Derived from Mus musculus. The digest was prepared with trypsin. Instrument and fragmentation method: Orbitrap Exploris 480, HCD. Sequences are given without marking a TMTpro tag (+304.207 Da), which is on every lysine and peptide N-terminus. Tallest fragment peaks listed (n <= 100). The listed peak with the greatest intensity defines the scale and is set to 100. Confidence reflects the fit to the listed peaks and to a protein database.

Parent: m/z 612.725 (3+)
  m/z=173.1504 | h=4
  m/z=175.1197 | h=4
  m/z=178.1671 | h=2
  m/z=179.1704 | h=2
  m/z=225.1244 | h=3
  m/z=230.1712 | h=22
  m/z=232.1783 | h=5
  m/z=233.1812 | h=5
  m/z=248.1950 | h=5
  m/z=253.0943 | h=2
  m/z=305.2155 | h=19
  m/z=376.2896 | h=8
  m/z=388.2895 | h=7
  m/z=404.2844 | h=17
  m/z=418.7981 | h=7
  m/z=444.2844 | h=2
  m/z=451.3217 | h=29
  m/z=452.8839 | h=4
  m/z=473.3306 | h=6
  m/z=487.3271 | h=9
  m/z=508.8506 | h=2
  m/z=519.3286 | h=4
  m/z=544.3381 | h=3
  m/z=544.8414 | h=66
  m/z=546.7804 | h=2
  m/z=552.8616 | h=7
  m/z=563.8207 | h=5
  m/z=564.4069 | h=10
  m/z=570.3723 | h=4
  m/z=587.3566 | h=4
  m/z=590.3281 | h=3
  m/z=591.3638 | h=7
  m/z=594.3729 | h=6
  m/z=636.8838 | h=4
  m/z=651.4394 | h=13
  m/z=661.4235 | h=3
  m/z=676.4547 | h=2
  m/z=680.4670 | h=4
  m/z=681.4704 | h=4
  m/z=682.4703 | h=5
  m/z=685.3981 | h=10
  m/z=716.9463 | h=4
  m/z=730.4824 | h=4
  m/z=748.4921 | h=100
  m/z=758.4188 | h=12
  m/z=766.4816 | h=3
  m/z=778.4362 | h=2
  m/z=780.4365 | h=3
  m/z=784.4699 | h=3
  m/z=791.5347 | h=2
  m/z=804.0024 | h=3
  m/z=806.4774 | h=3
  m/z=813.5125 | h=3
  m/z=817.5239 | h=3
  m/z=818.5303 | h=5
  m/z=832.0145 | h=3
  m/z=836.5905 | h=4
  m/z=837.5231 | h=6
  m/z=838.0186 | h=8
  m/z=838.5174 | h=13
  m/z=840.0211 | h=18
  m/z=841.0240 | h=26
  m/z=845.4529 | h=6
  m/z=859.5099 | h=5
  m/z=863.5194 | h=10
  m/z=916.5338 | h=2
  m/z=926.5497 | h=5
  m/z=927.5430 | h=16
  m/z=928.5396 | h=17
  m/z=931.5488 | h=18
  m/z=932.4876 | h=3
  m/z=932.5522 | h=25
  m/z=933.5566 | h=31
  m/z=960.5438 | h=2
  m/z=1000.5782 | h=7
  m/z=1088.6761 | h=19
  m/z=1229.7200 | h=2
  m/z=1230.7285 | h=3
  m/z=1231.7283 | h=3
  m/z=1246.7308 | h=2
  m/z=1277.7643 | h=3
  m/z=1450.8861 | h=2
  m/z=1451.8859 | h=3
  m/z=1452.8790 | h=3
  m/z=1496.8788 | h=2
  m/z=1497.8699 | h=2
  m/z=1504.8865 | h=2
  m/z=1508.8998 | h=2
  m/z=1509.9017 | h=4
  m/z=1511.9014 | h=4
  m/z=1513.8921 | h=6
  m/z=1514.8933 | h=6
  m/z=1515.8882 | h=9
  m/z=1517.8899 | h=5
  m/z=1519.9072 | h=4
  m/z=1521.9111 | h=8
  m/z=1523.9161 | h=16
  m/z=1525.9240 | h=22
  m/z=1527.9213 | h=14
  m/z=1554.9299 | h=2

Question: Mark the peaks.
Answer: intact tag (305.22), a1 (376.29), b1 (404.28), b2++ (418.80), y1 (451.32), b3++ (487.33), b4++ (544.84), y2 (564.41), b6++ (636.88), y3 (651.44), int. KHD (685.40), y7++ (716.95), y4-H2O (730.48), y4 (748.49), b2 (836.59), y5 (863.52), y6 (1000.58), b4 (1088.68)

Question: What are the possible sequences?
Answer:
1. VKHDPSLK | secure

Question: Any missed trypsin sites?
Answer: The peptide has 1, after K2.

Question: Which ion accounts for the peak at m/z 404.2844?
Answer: What appears at m/z 404.2844 is b1, namely the first residue (V), charge 1+.

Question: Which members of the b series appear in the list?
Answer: b1, b2, b3, b4 and b6.

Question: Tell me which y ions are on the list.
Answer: y1, y2, y3, y4, y5, y6 and y7.